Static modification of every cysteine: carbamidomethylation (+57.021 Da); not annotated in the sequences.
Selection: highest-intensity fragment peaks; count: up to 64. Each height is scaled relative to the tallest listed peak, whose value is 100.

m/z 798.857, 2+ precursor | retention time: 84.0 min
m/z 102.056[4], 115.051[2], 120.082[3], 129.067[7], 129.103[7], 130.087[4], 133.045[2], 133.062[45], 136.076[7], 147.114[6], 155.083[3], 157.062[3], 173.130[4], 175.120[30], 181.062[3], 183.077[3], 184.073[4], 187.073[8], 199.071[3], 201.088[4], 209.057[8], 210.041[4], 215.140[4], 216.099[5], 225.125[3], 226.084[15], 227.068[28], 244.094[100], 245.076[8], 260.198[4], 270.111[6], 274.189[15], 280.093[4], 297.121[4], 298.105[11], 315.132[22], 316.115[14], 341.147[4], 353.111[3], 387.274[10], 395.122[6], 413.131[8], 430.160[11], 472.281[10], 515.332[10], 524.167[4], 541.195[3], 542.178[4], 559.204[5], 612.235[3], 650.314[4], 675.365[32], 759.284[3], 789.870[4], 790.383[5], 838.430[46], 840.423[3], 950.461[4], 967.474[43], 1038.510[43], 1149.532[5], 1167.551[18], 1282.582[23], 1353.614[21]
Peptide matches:
1. DQADEAQ[+0.9840]YCQLVR | 99%
Modifications: deamidation on Q7; Formula: C65H101N19O26S; Monoisotopic mass: 1595.6886 Da; Matched intensity: 75%; Source protein: Branched-chain alpha-ketoacid dehydrogenase kinase (BCKDK, O14874)
Fragment matches: 102.056 = imm. E, 133.045 = imm. C(cam), 136.076 = imm. Y, 175.120 = y1+, 183.077 = internal EA-H2O, 187.073 = internal AD, 201.088 = internal EA, 216.099 = a2+, 226.084 = b2-H2O+, 227.068 = b2-NH3+, 244.094 = b2+, 274.189 = y2+, 297.121 = b3-H2O+, 298.105 = b3-NH3+, 315.132 = b3+, 316.115 = internal ADE, 387.274 = y3+, 413.131 = b4-NH3+, 430.160 = b4+, 515.332 = y4+, 541.195 = b5-H2O+, 542.178 = b5-NH3+, 559.204 = b5+, 612.235 = b6-H2O+, 675.365 = y5+, 759.284 = b7+, 838.430 = y6+, 967.474 = y7+, 1038.510 = y8+, 1167.551 = y9+, 1282.582 = y10+, 1353.614 = y11+

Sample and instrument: The sample derives from Homo sapiens. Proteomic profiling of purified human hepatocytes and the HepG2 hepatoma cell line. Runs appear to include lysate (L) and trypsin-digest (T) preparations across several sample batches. Recorded for this sample: method: Q Exactive, LC-MS/MS. Digestion: trypsin. Fragmented by HCD.